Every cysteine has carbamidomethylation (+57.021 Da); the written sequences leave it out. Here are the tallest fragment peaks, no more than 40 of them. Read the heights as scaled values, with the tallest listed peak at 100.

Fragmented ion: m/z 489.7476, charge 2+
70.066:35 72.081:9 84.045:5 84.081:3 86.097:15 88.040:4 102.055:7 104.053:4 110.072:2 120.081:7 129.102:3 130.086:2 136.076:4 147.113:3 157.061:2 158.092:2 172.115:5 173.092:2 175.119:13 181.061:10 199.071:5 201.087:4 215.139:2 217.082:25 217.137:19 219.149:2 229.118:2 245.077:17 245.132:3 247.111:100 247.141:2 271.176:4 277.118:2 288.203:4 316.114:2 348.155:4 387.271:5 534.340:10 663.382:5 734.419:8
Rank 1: DEAEFVIR
ID confidence: firm
Alternative assignments: none in contention
Calculated mass: 977.4818 Da | Error: -1.2 ppm | Bonds covered: 6 of 7 | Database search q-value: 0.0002 | From protein: ATP-dependent DNA helicase PcrA (pcrA, P64318) | Taxon: Staphylococcus aureus
Assigned peaks:
immonium V: 72.08
immonium E-H2O: 84.05
immonium L/I: 86.10
a1: 88.04
immonium E: 102.06
immonium F: 120.08
y1-NH3: 158.09
y1: 175.12
a2: 217.08
b2: 245.08
y2-NH3: 271.18
y2: 288.20
b3: 316.11
int AEF: 348.16
y3: 387.27
y4: 534.34
y5: 663.38
y6: 734.42

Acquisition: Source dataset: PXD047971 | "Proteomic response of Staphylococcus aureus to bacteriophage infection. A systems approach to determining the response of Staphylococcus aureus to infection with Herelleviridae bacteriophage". The sample is from Staphylococcus aureus. Sample details: strain: SA191REV (sequence type 239); material: cells; medium: LB. The peptides come from proteins digested with trypsin. The peptides were measured on Q Exactive HF.